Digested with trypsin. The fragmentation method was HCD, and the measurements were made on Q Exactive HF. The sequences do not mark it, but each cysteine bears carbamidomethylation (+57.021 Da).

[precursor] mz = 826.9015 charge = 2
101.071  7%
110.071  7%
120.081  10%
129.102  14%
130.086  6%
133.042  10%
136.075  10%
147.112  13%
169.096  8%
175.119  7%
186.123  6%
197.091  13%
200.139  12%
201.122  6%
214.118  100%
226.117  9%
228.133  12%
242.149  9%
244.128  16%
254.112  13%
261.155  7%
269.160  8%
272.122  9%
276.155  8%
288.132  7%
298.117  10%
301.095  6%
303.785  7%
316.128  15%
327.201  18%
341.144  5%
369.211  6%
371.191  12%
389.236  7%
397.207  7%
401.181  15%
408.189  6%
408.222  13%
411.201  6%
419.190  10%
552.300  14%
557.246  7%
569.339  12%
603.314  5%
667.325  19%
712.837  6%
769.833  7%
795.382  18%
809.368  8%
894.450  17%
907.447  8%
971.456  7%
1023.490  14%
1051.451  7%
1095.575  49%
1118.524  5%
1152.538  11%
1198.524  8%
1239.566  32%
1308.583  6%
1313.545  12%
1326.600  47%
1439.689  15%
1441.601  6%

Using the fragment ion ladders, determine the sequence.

Precursor neutral mass is 1651.788 Da (m/z 826.9015, charge state 2+).

y ladder (C-terminus first), start = water + proton (19.018):
y1 147.112: +128.094 = K
y2 276.155: +129.043 = E
y3 389.236: +113.081 = L/I
y4 552.300: +163.064 = Y
y5 667.325: +115.025 = D
y6 795.382: +128.057 = Q
y7 894.450: +99.068 = V
y8 1023.490: +129.040 = E
y9 1152.538: +129.048 = E
y10 1239.566: +87.028 = S
y11 1326.600: +87.034 = S
y12 1439.689: +113.089 = L/I
Intact peptide (MH+) less the final y ion: 213.11 = a mass that would fit G + R, or N + V

The b series goes from the N-terminus, and its starting value is a proton (1.007):
b2 214.118: +213.111 = a mass that would fit G + R, or N + V
b3 327.201: +113.083 = L/I

What the steps support is [213.111 Da]LSSEEVQDYLEK; they leave the rest open. Mass does not tell L from I, so L stands for either.

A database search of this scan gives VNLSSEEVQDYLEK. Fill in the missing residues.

The gap of 213.111 is VN, calculated 213.111.
The whole peptide comes to 1651.794 Da, against 1651.788 measured.

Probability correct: 99%
Explained peaks:
| m/z | ion |
|---|---|
| 214.118 | b2 |
| 1326.600 | y11 |
| 1239.566 | y10 |
| 667.325 | y5 |
| 327.201 | b3 |
| 795.382 | y6 |
| 894.450 | y7 |
| 1439.689 | y12 |
| 552.300 | y4 |
| 129.102 | y1-H2O |
| 1023.490 | y8 |
| 197.091 | b2-NH3 |
| 147.112 | y1 |
| 200.139 | int. NL-CO |
| 228.133 | int. NL |
| 1152.538 | y9 |
| 136.075 | imm. Y |
| 276.155 | y2 |
| 397.207 | b4-NH3 |
| 101.071 | imm. Q |
| 389.236 | y3 |
| 186.123 | a2 |
| 1308.583 | y11-H2O |
| 130.086 | y1-NH3 |
| 201.122 | int. LS |